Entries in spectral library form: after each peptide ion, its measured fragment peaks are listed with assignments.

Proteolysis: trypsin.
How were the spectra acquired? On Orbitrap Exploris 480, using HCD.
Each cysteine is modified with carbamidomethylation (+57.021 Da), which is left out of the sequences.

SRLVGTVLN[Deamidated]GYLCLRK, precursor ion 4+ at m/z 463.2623
  peak 136.077 65 = imm Y
  peak 185.166 12
  peak 193.098 8
  peak 214.654 7
  peak 227.115 8 = b2-NH3
  peak 244.142 9 = b2
  peak 284.684 12
  peak 303.216 8 = y2
  peak 320.221 11
  peak 334.218 33
  peak 336.121 15 = N[Deamidated]GY internal
  peak 345.212 11 = y5++
  peak 357.226 13 = b3
  peak 416.300 12 = y3
  peak 421.211 8
  peak 426.744 13 = y6++
  peak 428.301 7 = a4
  peak 448.236 8
  peak 455.255 36 = y7++
  peak 456.296 14 = b4
  peak 503.764 11
  peak 504.260 12 = y8-NH3++
  peak 512.769 100 = y8++
  peak 513.318 24 = b5
  peak 560.305 7
  peak 561.318 8
  peak 569.311 42 = y9++
  peak 570.343 13
  peak 576.332 59 = y4
  peak 586.370 21 = a6
  peak 596.355 42 = b6-H2O
  peak 614.366 56 = b6
  peak 667.429 10
  peak 685.440 25 = a7
  peak 689.418 49 = y5
  peak 695.424 15 = b7-H2O
  peak 713.435 36 = b7
  peak 852.482 12 = y6
  peak 909.504 17 = y7
  peak 1024.531 40 = y8
Chance of being right: 0.99

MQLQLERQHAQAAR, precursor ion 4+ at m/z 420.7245
  peak 131.119 14
  peak 149.076 33
  peak 175.120 22 = y1
  peak 196.146 11
  peak 197.130 25
  peak 214.157 17 = QL-CO internal
  peak 225.125 13
  peak 242.151 17 = QL internal
  peak 243.081 10 = b2-NH3
  peak 260.108 14 = b2
  peak 317.195 25 = y3
  peak 327.180 8 = y6++
  peak 353.184 16
  peak 428.228 9 = y4-NH3
  peak 430.567 12
  peak 430.898 33
  peak 436.572 9 = y11+++
  peak 439.258 10
  peak 445.255 34 = y4
  peak 462.587 10
  peak 469.260 20 = y8++
  peak 474.267 25 = y12+++
  peak 494.774 14
  peak 505.276 9
  peak 505.604 20
  peak 508.770 10
  peak 510.950 37
  peak 511.280 86
  peak 516.294 41 = y5
  peak 533.783 36 = y9++
  peak 581.812 10 = y10-NH3++
  peak 582.313 10 = y10-NH3++ M+1
  peak 590.325 100 = y10++
  peak 645.351 12 = y11-H2O++
  peak 645.843 35 = y11-NH3++
  peak 653.351 9 = y6
  peak 654.355 88 = y11++
  peak 710.898 12 = y12++
  peak 715.887 9
  peak 879.476 10
Chance of being right: 0.99